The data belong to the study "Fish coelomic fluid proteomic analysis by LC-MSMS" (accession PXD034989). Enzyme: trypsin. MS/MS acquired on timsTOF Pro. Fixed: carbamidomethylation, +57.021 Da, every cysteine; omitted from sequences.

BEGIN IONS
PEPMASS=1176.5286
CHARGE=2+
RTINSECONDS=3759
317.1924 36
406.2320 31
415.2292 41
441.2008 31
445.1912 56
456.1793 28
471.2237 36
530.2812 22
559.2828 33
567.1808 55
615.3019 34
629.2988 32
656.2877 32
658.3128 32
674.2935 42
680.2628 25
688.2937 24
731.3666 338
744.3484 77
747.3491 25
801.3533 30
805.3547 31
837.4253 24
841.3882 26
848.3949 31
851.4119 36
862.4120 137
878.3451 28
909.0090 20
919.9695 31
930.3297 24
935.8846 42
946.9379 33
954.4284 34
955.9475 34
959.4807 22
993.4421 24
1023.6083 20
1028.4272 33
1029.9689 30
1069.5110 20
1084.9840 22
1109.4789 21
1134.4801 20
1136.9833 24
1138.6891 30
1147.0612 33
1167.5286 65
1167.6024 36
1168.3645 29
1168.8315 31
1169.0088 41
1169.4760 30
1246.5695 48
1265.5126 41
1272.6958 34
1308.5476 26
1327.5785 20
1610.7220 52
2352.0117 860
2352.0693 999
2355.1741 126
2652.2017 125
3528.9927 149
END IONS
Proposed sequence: SVEEIDAPVSM(ox)ANMMPETSAAR (85%)
Formula: C95H158N26O37S3 | Calculated mass: 2351.0443 Da | Precursor error: -0.7 ppm | Protein: Alpha-2-macroglobulin-like (LOC115206172, A0A673Z6X6) | Residues whose order the peaks leave open: S1-E4, I5-A7, V9-N13, P16-S19, A20-R22
Fragment annotation:
- 317.1924: y3
- 445.1912: b4
- 731.3666: y7
- 744.3484: b7
- 841.3882: b8
- 862.4120: y8
- 954.4284: y18++
- 993.4421: y9
- 1167.5286: prec-H2O++
- 1308.5476: y12-NH3